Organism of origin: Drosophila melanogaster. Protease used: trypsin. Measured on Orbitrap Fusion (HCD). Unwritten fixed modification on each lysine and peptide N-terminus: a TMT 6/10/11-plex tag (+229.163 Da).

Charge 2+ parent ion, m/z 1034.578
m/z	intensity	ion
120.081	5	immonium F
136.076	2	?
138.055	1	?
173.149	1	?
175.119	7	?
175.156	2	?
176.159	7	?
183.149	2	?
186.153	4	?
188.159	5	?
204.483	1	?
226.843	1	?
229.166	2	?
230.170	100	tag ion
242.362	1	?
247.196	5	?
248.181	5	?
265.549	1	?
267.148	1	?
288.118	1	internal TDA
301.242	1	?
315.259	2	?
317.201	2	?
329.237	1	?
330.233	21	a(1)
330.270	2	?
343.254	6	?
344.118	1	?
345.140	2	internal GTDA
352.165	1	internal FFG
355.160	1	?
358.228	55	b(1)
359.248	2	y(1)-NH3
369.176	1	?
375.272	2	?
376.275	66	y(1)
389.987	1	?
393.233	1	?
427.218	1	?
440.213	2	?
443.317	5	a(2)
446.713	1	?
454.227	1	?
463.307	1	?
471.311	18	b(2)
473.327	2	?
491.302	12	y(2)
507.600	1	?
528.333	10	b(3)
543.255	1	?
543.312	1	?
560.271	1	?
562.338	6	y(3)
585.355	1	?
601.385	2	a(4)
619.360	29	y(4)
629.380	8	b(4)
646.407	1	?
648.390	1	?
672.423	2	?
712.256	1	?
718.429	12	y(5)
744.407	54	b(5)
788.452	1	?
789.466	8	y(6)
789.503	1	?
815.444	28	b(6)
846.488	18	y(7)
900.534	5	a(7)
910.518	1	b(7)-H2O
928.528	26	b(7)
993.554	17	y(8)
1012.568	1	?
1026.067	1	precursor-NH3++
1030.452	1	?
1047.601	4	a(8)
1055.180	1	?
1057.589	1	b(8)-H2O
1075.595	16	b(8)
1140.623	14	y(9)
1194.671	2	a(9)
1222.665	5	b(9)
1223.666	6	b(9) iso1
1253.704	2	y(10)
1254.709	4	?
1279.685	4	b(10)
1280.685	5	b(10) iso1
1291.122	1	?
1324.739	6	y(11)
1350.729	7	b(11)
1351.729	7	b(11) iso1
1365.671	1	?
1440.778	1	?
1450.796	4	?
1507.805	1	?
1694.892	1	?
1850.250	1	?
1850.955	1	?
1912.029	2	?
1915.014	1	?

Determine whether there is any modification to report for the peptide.
No modification to report.

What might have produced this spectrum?
QLGTDALFFGAVGADK
Conf.: very strong, 99%
Could also be: none close